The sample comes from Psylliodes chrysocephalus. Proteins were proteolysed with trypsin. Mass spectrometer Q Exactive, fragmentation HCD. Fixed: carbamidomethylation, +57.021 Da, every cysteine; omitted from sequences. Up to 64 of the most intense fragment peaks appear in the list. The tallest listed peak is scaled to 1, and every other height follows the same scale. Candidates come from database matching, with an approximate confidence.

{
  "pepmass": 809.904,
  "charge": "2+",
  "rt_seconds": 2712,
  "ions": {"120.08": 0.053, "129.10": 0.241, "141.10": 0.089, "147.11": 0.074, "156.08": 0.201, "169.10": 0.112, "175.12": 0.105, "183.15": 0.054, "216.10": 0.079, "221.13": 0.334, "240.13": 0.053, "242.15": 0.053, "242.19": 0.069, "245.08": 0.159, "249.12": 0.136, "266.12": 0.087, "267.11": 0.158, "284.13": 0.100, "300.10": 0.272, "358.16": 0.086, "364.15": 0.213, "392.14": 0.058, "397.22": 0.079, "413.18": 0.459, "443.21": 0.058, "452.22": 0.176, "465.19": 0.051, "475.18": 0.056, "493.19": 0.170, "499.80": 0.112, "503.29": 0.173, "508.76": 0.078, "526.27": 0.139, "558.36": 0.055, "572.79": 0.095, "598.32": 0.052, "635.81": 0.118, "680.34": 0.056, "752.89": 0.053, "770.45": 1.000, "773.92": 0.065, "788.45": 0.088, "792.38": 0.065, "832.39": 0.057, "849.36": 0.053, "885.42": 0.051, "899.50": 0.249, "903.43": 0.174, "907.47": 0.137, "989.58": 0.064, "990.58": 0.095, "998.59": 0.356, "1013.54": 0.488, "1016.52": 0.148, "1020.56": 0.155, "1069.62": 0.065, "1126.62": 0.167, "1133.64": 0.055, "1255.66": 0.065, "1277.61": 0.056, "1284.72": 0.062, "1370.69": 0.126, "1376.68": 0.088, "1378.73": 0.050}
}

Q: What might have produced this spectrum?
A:
- TFDELNEPAVSAAVR (0.99)

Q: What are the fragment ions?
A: 120.08 = F immonium | 175.12 = y(1) | 221.13 = a(2) | 242.15 = internal AAV | 249.12 = b(2) | 358.16 = internal DEL | 364.15 = b(3) | 392.14 = internal FDE | 465.19 = a(4) | 475.18 = b(4)-H2O | 493.19 = b(4) | 503.29 = y(5) | 770.45 = y(8) | 849.36 = b(7) | 899.50 = y(9) | 1013.54 = y(10) | 1126.62 = y(11) | 1255.66 = y(12) | 1370.69 = y(13)
Another precursor seems to contribute: APAGSTILSVDTSSALK [z=2] - 147.11 = y(1) | 169.10 = b(2) | 240.13 = b(3) | 598.32 = b(7) | 907.47 = y(9) | 1020.56 = y(10) | 1133.64 = y(11)